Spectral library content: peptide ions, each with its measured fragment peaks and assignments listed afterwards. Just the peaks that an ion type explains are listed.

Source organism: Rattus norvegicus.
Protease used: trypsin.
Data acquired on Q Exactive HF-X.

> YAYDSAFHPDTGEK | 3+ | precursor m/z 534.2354
207.1100	999	a2
235.1100	332	b2
258.1400	128	y2-H2O
333.1800	105	y3
348.1200	68	internal YDS-H2O
366.1300	76	internal YDS
392.1800	94	y7++
434.2200	367	y4
443.2000	52	internal SAFH
465.7200	53	y8++
500.2000	80	internal PDTGE
501.2300	63	y9++
544.7500	162	y10++
549.2500	107	y5
602.2600	181	y11++
628.2900	50	y6-H2O
646.3000	901	y6
653.2500	73	b6-H2O
683.8000	115	y12++
719.3200	53	y13++
765.3500	116	y7-H2O
783.3600	158	y7
930.4300	126	y8
1001.4500	56	y9
1088.5000	112	y10
1203.5200	71	y11
P(correct): 99%

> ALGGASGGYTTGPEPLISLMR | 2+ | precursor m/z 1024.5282
202.0800	29	internal SGG
227.1000	41	internal PE
242.1500	32	b3
265.1200	27	internal YT
273.1200	122	internal GGAS
289.1300	33	y2-NH3
299.1700	120	b4
306.1600	98	y2
342.2100	122	a5
370.2100	86	b5
379.1600	34	internal GGYT
419.2400	110	y3
439.2300	59	b6-H2O
457.2400	47	b6
496.2500	55	b7-H2O
506.2700	572	y4
514.2600	39	b7
543.2900	27	a8
553.2700	97	b8-H2O
571.2800	77	b8
619.3600	179	y5
706.3500	72	a9
716.3300	77	b9-H2O
732.4400	29	y6
734.3400	85	b9
812.4700	29	y7-NH3
817.3800	61	b10-H2O
829.5000	728	y7
835.4000	33	b10
918.4200	38	b11-H2O
958.5300	47	y8
1038.5601	28	y9-NH3
1055.5900	588	y9
1095.5800	33	y10-NH3
1112.6100	999	y10
1195.6500	38	y11-H2O
1213.6600	652	y11
1296.7000	55	y12-H2O
1314.7100	739	y12
1477.7700	202	y13
1534.7900	254	y14
1591.8199	369	y15
1678.8500	328	y16
1749.8700	41	y17
1863.9100	52	y19
P(correct): 99%

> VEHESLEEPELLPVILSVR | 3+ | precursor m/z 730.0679
201.1200	40	a2
229.1200	11	b2
249.1000	14	internal EH-H2O
267.1100	35	internal EH
274.1900	22	y2
340.1900	116	internal PEL
354.1400	12	internal HES
361.2200	50	y3
366.1800	50	b3
392.2600	99	y7++
423.3000	27	internal LLPV
453.2700	14	internal PELL
457.2800	16	y4-NH3
474.3000	81	y4
477.2100	22	b8++
495.2200	72	b4
510.3300	13	internal PVILS
525.7400	24	b9++
564.2400	24	b5-H2O
582.2500	56	b5
587.3900	206	y5
590.2600	25	b10++
646.8000	15	b11++
667.3400	22	a6
677.3300	54	b6-H2O
686.4600	83	y6
695.3400	76	b6
765.4900	12	y7-H2O
766.4800	28	y7-NH3
783.5100	999	y7
796.3800	16	a7
824.3800	131	b7
896.5900	91	y8
925.4300	18	a8
935.4000	36	b8-H2O
953.4200	310	b8
1009.6800	52	y9
1050.4800	14	b9
1138.7200	13	y10
1151.5200	18	a10
1161.5000	18	b10-H2O
1179.5100	163	b10
1235.7600	22	y11
1264.6000	11	a11
1265.6100	13	a11 iso1
1292.6100	56	b11
P(correct): 99%

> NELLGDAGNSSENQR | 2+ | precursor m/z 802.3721
216.1000	241	a2
226.0800	140	b2-H2O
227.0700	24	b2-NH3
244.0900	966	b2
286.1400	58	internal LGD
303.1800	31	y2
329.1800	123	a3
339.1700	83	b3-H2O
340.1500	81	b3-NH3
357.1800	999	b3
417.2200	126	y3
470.2600	48	b4
624.2900	26	y12++
633.2900	100	y5
720.3300	119	y6
817.3500	30	y7-NH3
834.3800	95	y7
874.3600	47	y8-NH3
891.3900	377	y8
945.4000	56	y9-NH3
962.4300	505	y9
1077.4600	205	y10
1116.4600	52	y11-H2O
1117.4500	78	y11-NH3
1134.4800	993	y11
1230.5200	46	y12-NH3
1247.5601	433	y12
1360.6500	98	y13
P(correct): 99%

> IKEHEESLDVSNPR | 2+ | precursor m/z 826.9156
242.1900	198	b2
249.1000	258	internal EH-H2O
267.1100	536	internal EH
272.1700	362	y2
353.2200	90	b3-H2O
369.1900	62	y3-NH3
371.2300	215	b3
378.1400	116	internal EHE-H2O
386.2100	108	y3
396.1500	202	internal EHE
473.2500	305	y4
480.2900	197	a4
490.2800	36	b4-H2O
508.2900	224	b4
524.2500	66	internal KEHE
525.1900	47	internal EHEE
572.3100	775	y5
609.3400	57	a5
619.3100	37	b5-H2O
632.8000	88	y11-H2O++
637.3300	202	b5
641.8000	999	y11++
687.3400	348	y6
697.3200	299	y12-H2O++
706.3300	350	y12++
748.3700	40	b6-H2O
761.3700	46	y13-H2O++
761.8600	51	y13-NH3++
766.3700	156	b6
770.3700	470	y13++
800.4300	263	y7
817.9100	202	prec-H2O++
818.4000	155	prec-NH3++
835.3900	39	b7-H2O
853.4100	48	b7
887.4600	651	y8
938.5000	27	a8
966.4900	86	b8
998.5000	101	y9-H2O
1016.5000	811	y9
1081.5200	202	b9
1127.5300	142	y10-H2O
1145.5400	931	y10
1180.5900	60	b10
1282.6000	404	y11
1381.6600	94	b12
1393.6300	93	y12-H2O
1411.6400	310	y12
P(correct): 99%

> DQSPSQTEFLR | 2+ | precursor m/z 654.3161
216.1000	88	a2
226.0800	104	b2-H2O
227.0700	251	b2-NH3
244.0900	665	b2
261.1600	13	internal FL
288.2000	61	y2
295.1400	41	internal QSP-H2O
303.1300	17	a3
313.1100	44	b3-H2O
313.1500	46	internal QSP
314.1000	60	b3-NH3
331.1200	167	b3
388.2100	31	y6-H2O++
400.1800	14	a4
414.2000	15	internal PSQT
428.1700	14	b4
431.7300	16	y7-H2O++
435.2700	119	y3
480.2500	31	y8-H2O++
480.7400	30	y8-NH3++
489.2600	204	y8++
523.7700	98	y9-H2O++
532.7700	48	y9++
543.2400	18	internal PSQTE
564.3200	89	y4
626.2400	34	b6-NH3
665.3600	249	y5
775.4100	28	y6-H2O
776.3900	48	y6-NH3
793.4200	148	y6
862.4500	53	y7-H2O
863.4300	35	y7-NH3
880.4500	300	y7
959.4800	39	y8-H2O
960.4700	52	y8-NH3
977.5000	999	y8
1046.5200	49	y9-H2O
1047.5100	41	y9-NH3
1064.5400	482	y9
P(correct): 99%